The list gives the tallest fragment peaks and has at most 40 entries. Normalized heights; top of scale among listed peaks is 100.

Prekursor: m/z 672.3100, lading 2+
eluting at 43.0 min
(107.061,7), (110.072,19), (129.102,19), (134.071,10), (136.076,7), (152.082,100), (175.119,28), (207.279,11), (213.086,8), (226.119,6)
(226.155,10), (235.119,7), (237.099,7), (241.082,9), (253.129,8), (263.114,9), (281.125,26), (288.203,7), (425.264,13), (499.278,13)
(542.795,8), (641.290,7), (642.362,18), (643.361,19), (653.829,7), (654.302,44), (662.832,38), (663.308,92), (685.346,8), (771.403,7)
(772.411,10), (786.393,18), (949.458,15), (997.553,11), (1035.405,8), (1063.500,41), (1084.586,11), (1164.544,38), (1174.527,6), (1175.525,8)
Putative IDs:
1. (ac)-HTNYTMEHIR (99%)
PTMs: acetylation on the N-terminus; Elemental formula: C57H86N18O18S; Monoisotopic mass: 1342.6088 Da; Intensity explained: 58%; Bonds covered: 8 of 9; Residues whose order the peaks leave open: M6-E7
Peak annotations:
a1: 152.082
parent-H2O^2: 663.308
y8: 1063.500
y9: 1164.544
y1: 175.119
b2: 281.125
imm. H: 110.072
y6: 786.393
y7: 949.458
y3: 425.264
b2-H2O: 263.114
y5: 685.346
a2: 253.129
y2: 288.203
imm. Y: 136.076

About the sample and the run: Biological source: Homo sapiens. Proteolysis was carried out with trypsin. Fragmentation = HCD.